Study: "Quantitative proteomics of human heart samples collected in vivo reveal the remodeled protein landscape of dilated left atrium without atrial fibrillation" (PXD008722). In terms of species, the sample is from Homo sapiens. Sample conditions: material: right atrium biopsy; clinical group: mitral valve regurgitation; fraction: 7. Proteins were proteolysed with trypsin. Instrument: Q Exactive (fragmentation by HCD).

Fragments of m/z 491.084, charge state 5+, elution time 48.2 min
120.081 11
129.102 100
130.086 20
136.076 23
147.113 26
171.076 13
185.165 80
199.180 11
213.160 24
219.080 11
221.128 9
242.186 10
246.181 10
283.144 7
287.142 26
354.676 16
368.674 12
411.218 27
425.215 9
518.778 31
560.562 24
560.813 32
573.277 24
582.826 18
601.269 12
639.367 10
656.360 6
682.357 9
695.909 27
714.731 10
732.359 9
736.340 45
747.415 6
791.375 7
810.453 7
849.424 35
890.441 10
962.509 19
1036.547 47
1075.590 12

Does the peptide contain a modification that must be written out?
Yes, the peptide bears carbamidomethylation on C16.

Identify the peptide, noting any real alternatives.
{"IVPFRGDYLLLKPEKC[Carbamidomethyl]YLVK": "secure"}

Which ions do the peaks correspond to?
147.113	y1
246.181	y2
682.357	y5
810.453	y6
1036.547	y8
518.778	y8²⁺
582.826	y9²⁺
639.367	y10²⁺
695.909	y11²⁺
714.731	y17³⁺
213.160	b2
129.102	y1-H2O
130.086	y1-NH3
185.165	a2
242.186	int. LK
573.277	int. PFRGD
736.340	int. PFRGDY
791.375	int. PEKC[Carbamidomethyl]YL
120.081	F immonium
136.076	Y immonium